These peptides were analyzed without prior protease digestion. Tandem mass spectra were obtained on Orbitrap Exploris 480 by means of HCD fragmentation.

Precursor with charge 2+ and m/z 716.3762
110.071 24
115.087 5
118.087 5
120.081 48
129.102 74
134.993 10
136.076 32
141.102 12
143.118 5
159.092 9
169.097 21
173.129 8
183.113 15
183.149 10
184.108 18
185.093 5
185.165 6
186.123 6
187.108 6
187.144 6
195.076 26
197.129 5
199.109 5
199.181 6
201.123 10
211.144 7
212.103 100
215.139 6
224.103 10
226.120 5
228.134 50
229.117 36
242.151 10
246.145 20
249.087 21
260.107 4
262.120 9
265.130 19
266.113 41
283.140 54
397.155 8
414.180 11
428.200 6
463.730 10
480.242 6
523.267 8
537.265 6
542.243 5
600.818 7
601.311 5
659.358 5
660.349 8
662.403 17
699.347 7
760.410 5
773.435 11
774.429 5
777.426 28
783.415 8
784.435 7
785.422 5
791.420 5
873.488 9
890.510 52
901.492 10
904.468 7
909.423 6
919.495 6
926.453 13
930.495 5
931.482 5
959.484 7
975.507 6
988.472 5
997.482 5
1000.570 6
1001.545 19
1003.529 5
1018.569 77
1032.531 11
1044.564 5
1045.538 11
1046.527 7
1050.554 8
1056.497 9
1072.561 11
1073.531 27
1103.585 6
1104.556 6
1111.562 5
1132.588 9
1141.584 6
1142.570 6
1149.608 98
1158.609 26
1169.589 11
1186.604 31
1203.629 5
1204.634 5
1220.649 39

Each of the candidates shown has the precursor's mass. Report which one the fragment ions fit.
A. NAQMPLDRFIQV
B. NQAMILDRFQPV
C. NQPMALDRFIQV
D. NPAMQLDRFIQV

Candidate D.

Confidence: 0.99
Matched peaks: b_2 at 212.103, y_9 at 1149.608, y_8 at 1018.569, b_3 at 283.140, y_7 at 890.510, y_2-H2O at 228.134, imm F at 120.081, b_3-NH3 at 266.113, y_10 at 1220.649, y_2-NH3 at 229.117, b_10 at 1186.604, y_6 at 777.426, b_2-NH3 at 195.076, a_10 at 1158.609, internal PA at 169.097, y_2 at 246.145, b_3-H2O at 265.130, y_8-NH3 at 1001.545, a_2 at 184.108, y_5 at 662.403, b_8 at 926.453, internal PA-CO at 141.102, b_4 at 414.180, b_10-NH3 at 1169.589, b_8^2+ at 463.730, internal QL at 242.151, b_9-NH3 at 1056.497, y_7-NH3 at 873.488, y_9-NH3 at 1132.588, b_4-NH3 at 397.155, b_9^2+ at 537.265, b_8-NH3 at 909.423, internal PAMQ at 428.200, y_10-NH3 isotope at 1204.634, y_1 at 118.087, y_11^2+ at 659.358, b_5 at 542.243, y_10-NH3 at 1203.629, internal MQ at 260.107